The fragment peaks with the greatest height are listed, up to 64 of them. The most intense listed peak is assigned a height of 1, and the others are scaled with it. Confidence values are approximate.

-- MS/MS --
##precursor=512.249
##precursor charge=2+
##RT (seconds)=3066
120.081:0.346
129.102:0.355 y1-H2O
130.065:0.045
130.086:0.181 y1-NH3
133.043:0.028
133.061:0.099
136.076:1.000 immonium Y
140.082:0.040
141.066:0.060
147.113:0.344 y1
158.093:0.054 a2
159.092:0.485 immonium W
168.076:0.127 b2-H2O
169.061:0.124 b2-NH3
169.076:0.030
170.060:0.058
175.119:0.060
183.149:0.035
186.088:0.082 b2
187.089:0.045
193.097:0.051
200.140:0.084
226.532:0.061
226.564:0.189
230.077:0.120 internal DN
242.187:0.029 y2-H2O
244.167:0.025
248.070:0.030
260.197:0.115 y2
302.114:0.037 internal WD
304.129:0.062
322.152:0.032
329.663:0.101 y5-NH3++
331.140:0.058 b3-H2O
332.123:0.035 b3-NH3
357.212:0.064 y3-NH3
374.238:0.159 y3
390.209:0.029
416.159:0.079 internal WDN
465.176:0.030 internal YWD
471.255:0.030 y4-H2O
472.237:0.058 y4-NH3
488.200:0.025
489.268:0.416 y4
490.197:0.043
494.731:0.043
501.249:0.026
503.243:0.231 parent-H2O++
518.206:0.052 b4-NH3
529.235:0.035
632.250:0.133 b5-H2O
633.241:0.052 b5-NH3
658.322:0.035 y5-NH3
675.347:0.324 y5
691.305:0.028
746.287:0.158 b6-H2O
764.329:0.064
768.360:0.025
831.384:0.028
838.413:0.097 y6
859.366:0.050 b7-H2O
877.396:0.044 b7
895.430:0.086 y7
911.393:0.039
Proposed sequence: QGYWDNLK
Probability: 0.99
Mods: none; Chemical formula: C47H66N12O14; Calculated monoisotopic mass: 1022.4821 Da; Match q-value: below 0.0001; Precursor neutral mass: 1022.483 Da; Order not fixed by the main ion series: none

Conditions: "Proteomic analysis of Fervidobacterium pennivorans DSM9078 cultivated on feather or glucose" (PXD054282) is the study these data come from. The sample was sourced from Fervidobacterium pennivorans DSM 9078. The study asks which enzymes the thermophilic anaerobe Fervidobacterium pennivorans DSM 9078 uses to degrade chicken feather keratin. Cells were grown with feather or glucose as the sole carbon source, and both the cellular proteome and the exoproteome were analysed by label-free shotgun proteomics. Experimental condition: strain: DSM 9078; genome: CP003260. Protease: trypsin. Measurements were performed with Orbitrap Exploris 480 as the instrument.